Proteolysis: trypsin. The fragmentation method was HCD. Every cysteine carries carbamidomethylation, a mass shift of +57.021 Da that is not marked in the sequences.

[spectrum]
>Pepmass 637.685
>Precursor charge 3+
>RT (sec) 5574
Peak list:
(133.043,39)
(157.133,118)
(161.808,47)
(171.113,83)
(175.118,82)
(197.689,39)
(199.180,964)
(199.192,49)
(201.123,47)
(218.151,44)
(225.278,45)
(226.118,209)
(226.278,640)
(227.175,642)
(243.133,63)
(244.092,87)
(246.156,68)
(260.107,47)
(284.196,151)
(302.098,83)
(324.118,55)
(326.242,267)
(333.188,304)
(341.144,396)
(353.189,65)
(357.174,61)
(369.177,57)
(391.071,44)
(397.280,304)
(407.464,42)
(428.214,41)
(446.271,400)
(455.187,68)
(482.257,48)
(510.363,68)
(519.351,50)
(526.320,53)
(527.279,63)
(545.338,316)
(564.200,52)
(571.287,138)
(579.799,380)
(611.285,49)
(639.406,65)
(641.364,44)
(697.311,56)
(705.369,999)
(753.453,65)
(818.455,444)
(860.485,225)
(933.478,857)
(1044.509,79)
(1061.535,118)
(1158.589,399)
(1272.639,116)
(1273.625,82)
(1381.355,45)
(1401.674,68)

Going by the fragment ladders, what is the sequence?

The neutral mass calculated from the precursor m/z 637.685 and charge 3+ is 1910.033 Da.

Series: y; read from: C-terminus; start: water plus a proton (19.018):
y1 175.118: +156.100 = R
y2 246.156: +71.038 = A
y3 333.188: +87.032 = S
y4 446.271: +113.083 = L/I
y5 545.338: +99.067 = V
y6 705.369: +160.031 = C(+57.02)
y7 818.455: +113.086 = L/I
y8 933.478: +115.023 = D
y9 1061.535: +128.057 = Q
y10 1158.589: +97.054 = P
y11 1272.639: +114.050 = N
y12 1401.674: +129.035 = E
Difference between MH+ and the last y ion: 509.37 = a stretch of undetermined residues

b series, N-terminal residue first, counted from a proton (1.007):
b2 227.175: +226.168 = maybe L/I + L/I
b3 326.242: +99.067 = V
b4 397.280: +71.038 = A
b5 510.363: +113.083 = L/I
b6 639.406: +129.043 = E
b7 753.453: +114.047 = N

These steps get as far as (226.168 Da)VALENPQDLCVLSAR, leaving the gaps open. Mass does not tell L from I, so L stands for either.

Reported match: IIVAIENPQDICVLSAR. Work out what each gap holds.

- II: calculated 226.168, observed 226.168
Whole peptide: calculated 1910.030 Da, measured 1910.033.

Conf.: firm
Matched peaks: 133.043 is immonium C(cam), 171.113 is internal VA, 175.118 is y1, 199.180 is a2, 201.123 is internal LS, 226.118 is internal PQ, 227.175 is b2, 243.133 is internal IE, 244.092 is internal EN, 246.156 is y2, 260.107 is internal CV, 284.196 is internal IVA, 326.242 is b3, 333.188 is y3, 341.144 is internal ENP, 353.189 is y6(2+), 357.174 is internal IEN, 397.280 is b4, 428.214 is internal AIEN, 446.271 is y4, 455.187 is internal NPQD, 510.363 is b5, 545.338 is y5, 571.287 is y10-NH3(2+), 579.799 is y10(2+), 639.406 is b6, 705.369 is y6, 753.453 is b7, 818.455 is y7, 933.478 is y8, 1044.509 is y9-NH3, 1061.535 is y9, 1158.589 is y10, 1272.639 is y11, 1401.674 is y12